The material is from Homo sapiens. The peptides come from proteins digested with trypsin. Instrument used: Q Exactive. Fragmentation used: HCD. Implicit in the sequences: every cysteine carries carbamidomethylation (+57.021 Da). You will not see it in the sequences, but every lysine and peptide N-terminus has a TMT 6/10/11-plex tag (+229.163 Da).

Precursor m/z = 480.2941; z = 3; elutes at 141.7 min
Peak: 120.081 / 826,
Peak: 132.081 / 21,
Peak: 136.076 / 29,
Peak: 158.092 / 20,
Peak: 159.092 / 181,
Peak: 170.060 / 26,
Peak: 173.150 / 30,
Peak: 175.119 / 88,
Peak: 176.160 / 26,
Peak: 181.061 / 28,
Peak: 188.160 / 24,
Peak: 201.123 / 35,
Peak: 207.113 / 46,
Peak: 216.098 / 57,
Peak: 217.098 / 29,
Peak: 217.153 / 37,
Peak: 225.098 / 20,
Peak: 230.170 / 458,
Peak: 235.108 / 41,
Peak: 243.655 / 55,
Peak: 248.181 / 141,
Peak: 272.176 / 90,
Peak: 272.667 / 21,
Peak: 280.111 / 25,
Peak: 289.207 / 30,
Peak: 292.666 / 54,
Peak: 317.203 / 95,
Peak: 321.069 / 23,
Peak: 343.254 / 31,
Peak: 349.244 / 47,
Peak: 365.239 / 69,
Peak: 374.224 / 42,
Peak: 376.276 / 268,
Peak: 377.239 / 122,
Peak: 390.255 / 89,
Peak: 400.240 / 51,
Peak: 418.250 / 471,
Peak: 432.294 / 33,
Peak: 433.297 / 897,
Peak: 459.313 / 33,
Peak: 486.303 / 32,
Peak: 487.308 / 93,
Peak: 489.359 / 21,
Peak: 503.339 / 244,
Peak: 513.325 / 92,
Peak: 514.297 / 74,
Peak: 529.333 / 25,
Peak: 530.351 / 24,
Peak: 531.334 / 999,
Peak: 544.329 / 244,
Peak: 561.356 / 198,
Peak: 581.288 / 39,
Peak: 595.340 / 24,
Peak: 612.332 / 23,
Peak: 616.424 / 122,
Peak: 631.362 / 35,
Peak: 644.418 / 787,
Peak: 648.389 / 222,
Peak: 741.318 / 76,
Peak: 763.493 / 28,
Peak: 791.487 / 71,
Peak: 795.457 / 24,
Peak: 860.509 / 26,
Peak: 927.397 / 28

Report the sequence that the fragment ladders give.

With a charge of 3+, the precursor at m/z 480.2941 amounts to 1437.860 Da as a neutral molecule.

y series (read from the C-terminus; start 19.018, water plus a proton):
y1 376.276: +357.258 = K(+229.16)
y2 433.297: +57.021 = G
y3 561.356: +128.059 = Q
y4 648.389: +87.033 = S
y5 795.457: +147.068 = F
The whole peptide (MH+) lies 643.41 above the last y ion, matching an unresolved gap

b series read N-terminus first; origin at a proton (1.007):
b1 317.203: +316.196 = S with the terminal +229.16
b2 418.250: +101.047 = T
b3 531.334: +113.084 = L/I
b4 644.418: +113.084 = L/I
b5 791.487: +147.069 = F

We match the spectrum to STLLFSQGK, calculated mass 1437.860 Da. These steps cannot tell L from I.

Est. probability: 99%
Fragment ions: b3 at 531.33, y2 at 433.30, immonium F at 120.08, b4 at 644.42, b2 at 418.25, cleaved tag at 230.17, y1 at 376.28, a3 at 503.34, y3-NH3 at 544.33, y4 at 648.39, y3 at 561.36, a4 at 616.42, b1 at 317.20, b3-H2O at 513.33, a2 at 390.26, b5 at 791.49, internal SQ at 216.10, b2-H2O at 400.24, internal FS-CO at 207.11, internal FS at 235.11, y2++ at 217.15, y4-NH3 at 631.36, a1 at 289.21, internal FS-H2O at 217.10, a5 at 763.49, b6-H2O at 860.51, y5 at 795.46, y3-NH3++ at 272.67